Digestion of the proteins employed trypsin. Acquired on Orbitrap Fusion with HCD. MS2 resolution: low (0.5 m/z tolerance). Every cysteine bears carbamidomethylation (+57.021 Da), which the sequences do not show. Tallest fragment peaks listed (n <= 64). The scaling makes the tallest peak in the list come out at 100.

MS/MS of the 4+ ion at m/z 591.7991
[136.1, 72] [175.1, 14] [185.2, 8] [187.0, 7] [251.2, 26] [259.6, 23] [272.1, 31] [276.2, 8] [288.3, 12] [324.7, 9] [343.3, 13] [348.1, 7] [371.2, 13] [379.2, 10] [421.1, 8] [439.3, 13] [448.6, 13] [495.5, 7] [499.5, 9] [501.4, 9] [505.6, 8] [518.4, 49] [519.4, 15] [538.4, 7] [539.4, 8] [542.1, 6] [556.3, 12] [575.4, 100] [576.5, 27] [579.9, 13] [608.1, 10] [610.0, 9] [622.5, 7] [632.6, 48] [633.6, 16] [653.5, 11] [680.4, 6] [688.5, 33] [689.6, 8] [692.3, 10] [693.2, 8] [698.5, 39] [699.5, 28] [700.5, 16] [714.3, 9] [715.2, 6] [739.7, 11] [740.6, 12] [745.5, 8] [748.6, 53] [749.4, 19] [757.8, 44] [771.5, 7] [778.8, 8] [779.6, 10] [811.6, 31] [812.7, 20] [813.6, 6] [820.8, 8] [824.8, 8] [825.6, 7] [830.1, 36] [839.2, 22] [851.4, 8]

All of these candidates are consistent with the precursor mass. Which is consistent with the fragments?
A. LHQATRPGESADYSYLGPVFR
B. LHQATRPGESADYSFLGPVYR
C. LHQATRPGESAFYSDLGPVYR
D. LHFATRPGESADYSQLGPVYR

A, sequence LHQATRPGESADYSYLGPVFR.

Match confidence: 0.99
Assigned peaks: y1 +R (175.1), y4 +PVF (518.4), y5 +G (575.4), y5++ (288.3), y6 +L (688.5), y7 +Y (851.4), b2 +LH (251.2), b3 +Q (379.2), b5++ +AT (276.2), b10++ (539.4), b12++ +AD (632.6), b14++ +YS (757.8), b15++ +Y (839.2), y4-NH3 (501.4), b14-H2O++ (748.6), immonium Y (136.1), y4 isotope (519.4), y5 isotope (576.5), y6 isotope (689.6)